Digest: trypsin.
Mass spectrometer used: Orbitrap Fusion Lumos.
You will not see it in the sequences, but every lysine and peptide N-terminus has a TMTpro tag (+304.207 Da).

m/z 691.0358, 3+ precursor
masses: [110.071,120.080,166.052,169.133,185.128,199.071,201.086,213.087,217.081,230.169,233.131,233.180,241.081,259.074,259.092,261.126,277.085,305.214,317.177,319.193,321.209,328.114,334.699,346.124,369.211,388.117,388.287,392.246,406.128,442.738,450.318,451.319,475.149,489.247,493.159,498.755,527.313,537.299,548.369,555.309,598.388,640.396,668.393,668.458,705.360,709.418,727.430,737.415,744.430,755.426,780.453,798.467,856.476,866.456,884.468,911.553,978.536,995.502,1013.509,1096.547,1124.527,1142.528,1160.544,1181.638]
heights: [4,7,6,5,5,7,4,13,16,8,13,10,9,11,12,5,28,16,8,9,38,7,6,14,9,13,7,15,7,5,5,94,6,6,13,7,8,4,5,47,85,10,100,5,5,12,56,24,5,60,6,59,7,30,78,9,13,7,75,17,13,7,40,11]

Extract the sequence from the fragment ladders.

With m/z 691.0358 and charge 3+, the precursor has a neutral mass of 2070.086 Da.

From a start of water plus a proton (19.018), the y ions read from the C-terminal end:
y1 451.319: +432.301 = K(+304.21)
y2 598.388: +147.069 = F
y3 727.430: +129.042 = E
y4 798.467: +71.037 = A
y5 911.553: +113.086 = L/I
Subtracting the last y ion from MH+: 1159.54 = a gap, not read here

b ladder (N-terminus first), start = proton (1.007):
b1 392.246: +391.239 = S with the terminal +304.21
b2 555.309: +163.063 = Y
b3 668.393: +113.084 = L/I
b4 755.426: +87.033 = S
b5 884.468: +129.042 = E
b6 1013.509: +129.041 = E
b7 1160.544: +147.035 = M(+15.99)

Spectrum assigned to SYLSEEM[Oxidation]IAEFK (calc. 2070.084 Da). Telling L from I takes more than these masses.

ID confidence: secure, 99%
Fragment annotation:
120.08	imm F
185.13	int IA
199.07	int SE-H2O
201.09	int AE
217.08	int SE
233.13	int M[Oxidation]I-CO
241.08	int EE-H2O
259.07	int EM[Oxidation]-H2O
259.09	int EE
261.13	int M[Oxidation]I
277.09	int EM[Oxidation]
305.21	tag ion
328.11	int SEE-H2O
346.12	int SEE
388.12	int EEM[Oxidation]-H2O
392.25	b1
406.13	int EEM[Oxidation]
451.32	y1
493.16	int SEEM[Oxidation]
527.31	a2
537.30	b2-H2O
555.31	b2
598.39	y2
640.40	a3
668.39	b3
709.42	y3-H2O
727.43	y3
737.42	b4-H2O
755.43	b4
780.45	y4-H2O
798.47	y4
856.48	a5
866.46	b5-H2O
884.47	b5
911.55	y5
995.50	b6-H2O
1013.51	b6
1096.55	b7-CH4SO
1142.53	b7-H2O
1160.54	b7